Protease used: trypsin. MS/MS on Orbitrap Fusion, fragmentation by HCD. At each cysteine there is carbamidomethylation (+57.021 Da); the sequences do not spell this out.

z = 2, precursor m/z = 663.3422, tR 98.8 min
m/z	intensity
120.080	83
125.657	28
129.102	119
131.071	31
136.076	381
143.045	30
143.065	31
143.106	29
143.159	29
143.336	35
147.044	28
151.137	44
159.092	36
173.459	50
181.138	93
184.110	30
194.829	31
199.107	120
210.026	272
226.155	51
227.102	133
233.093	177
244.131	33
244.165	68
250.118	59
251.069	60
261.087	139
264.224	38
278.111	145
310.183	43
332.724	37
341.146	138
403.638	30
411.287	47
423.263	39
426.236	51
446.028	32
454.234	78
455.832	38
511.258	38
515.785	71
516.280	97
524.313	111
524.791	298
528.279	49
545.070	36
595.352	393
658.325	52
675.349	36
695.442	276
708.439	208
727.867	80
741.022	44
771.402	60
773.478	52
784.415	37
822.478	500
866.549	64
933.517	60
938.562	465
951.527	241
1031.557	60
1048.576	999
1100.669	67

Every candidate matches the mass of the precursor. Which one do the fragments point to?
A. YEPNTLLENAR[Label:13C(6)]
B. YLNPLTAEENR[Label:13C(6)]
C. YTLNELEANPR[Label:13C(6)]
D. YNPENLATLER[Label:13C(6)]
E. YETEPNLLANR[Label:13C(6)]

Result: D, YNPENLATLER[Label:13C(6)]. Matched b and y ions stand at 2 for A, 1 for B, 1 for C, 11 for D and 1 for E.

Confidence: 99%
Annotation:
136.076  immonium Y
181.138  y1+
199.107  int. PE-CO
227.102  int. PE
250.118  a2+
261.087  b2-NH3+
278.111  b2+
310.183  y2+
341.146  int. NPE
423.263  y3+
515.785  y9-H2O++
516.280  y9-NH3++
524.313  y4+
524.791  y9++
595.352  y5+
708.439  y6+
822.478  y7+
933.517  y8-H2O+
951.527  y8+
1031.557  y9-NH3+
1048.576  y9+